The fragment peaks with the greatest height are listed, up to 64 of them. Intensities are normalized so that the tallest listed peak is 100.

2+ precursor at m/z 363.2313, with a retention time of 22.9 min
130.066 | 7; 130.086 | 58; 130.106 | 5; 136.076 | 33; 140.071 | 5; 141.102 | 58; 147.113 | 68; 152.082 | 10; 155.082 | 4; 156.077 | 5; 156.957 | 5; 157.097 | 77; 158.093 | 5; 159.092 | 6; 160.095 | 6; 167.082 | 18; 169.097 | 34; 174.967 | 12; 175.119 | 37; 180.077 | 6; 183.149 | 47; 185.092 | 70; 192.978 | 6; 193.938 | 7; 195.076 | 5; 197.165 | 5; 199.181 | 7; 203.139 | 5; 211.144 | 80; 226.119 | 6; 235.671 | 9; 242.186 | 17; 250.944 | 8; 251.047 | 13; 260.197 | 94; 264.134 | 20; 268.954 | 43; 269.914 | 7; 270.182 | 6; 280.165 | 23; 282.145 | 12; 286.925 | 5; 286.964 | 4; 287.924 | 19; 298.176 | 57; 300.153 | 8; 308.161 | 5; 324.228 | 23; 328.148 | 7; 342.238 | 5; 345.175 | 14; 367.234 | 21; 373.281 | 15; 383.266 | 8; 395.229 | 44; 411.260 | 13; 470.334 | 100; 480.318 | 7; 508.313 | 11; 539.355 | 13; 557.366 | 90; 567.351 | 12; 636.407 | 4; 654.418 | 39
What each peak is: 147.113 [y1], 260.197 [y2], 373.281 [y3], 470.334 [y4], 235.671 [y4++], 557.366 [y5], 654.418 [y6], 169.097 [b2], 130.086 [y1-NH3], 242.186 [y2-H2O], 539.355 [y5-H2O], 270.182 [y5-H2O++], 636.407 [y6-H2O], 141.102 [a2], 157.097 [int PS-CO], 167.082 [int PS-H2O], 183.149 [int PI-CO], 185.092 [int PS], 211.144 [int PI], 264.134 [int PSP-H2O], 280.165 [int SPI-H2O], 282.145 [int PSP], 298.176 [int SPI], 324.228 [int PII], 395.229 [int PSPI], 411.260 [int SPII], 508.313 [int PSPII]
Best hit: APSPIIK - near certain
Elemental formula: C34H60N8O9
Precursor mass error: -0.4 ppm
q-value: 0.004
Protein: 72 kDa type IV collagenase (MMP2, A0A3Q2H348)
Observed mass: 724.448 Da
Peptide ends: one end was not made by the enzyme
Order taken from the database: none

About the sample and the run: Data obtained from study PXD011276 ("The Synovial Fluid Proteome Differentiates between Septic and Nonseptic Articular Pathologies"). Organism(s): Equus caballus. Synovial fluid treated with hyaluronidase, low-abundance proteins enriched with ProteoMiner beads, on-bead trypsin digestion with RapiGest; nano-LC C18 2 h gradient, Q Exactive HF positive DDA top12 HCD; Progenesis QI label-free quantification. Conditions of this sample: material: synovial fluid; health: osteochondrosis; extract: ProteoMiner low-abundance protein enrichment, on-bead tryptic digest. Protein digestion was performed with trypsin.